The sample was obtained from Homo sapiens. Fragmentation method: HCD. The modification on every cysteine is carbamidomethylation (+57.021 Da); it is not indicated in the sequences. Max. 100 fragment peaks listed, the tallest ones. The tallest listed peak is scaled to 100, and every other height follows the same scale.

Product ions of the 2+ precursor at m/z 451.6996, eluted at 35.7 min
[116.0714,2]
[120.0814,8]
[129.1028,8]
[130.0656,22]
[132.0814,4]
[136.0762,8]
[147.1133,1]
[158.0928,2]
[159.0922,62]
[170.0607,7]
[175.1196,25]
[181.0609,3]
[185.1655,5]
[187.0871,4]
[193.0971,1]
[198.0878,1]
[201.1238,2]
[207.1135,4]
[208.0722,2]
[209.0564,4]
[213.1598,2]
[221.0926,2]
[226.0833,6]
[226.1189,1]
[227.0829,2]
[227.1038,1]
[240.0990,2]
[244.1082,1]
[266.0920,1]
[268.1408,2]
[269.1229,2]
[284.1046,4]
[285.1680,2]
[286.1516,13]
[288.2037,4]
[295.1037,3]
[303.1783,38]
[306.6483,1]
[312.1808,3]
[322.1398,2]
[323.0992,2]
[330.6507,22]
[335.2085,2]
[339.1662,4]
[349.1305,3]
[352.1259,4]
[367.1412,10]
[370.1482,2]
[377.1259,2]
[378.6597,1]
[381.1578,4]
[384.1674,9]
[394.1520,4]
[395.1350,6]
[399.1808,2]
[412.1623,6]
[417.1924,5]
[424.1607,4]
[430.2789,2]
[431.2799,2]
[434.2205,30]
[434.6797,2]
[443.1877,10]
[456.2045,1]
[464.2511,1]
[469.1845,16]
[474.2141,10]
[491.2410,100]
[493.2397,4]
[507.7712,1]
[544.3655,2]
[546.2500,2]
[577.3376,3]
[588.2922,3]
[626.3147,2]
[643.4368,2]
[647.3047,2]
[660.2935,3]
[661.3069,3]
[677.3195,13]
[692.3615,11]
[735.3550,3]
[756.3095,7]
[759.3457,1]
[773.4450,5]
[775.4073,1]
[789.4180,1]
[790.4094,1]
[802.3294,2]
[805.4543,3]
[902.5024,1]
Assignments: y1-NH3 at 158.0928; imm(W) at 159.0922; y1 at 175.1196; a2 at 198.0878; b2-H2O at 208.0722; b2-NH3 at 209.0564; b2 at 226.0833; int(WG) at 244.1082; y2-H2O at 285.1680; y2-NH3 at 286.1516; y2 at 303.1783; y5-NH3(2+) at 330.6507; y5(2+) at 339.1662; a3 at 384.1674; b3-H2O at 394.1520; b3-NH3 at 395.1350; b3 at 412.1623; y3-NH3 at 417.1924; y3 at 434.2205; p-NH3(2+) at 443.1877; b4 at 469.1845; y4-NH3 at 474.2141; y4 at 491.2410; y5-NH3 at 660.2935; y5 at 677.3195
Peptide call: (pyro)-QNWGMQR (good, 90%)
Modifications: cyclisation to pyroglutamate on the N-terminus
Formula: C38H55N13O11S
Mass error: -2.0 ppm
Matched intensity: 65%
Bond coverage: 5 of 6
Protein: Bifunctional 3'-phosphoadenosine 5'-phosphosulfate synthase 1 (PAPSS1, O43252)
Species: Homo sapiens
Residues whose order the peaks leave open: Q1-N2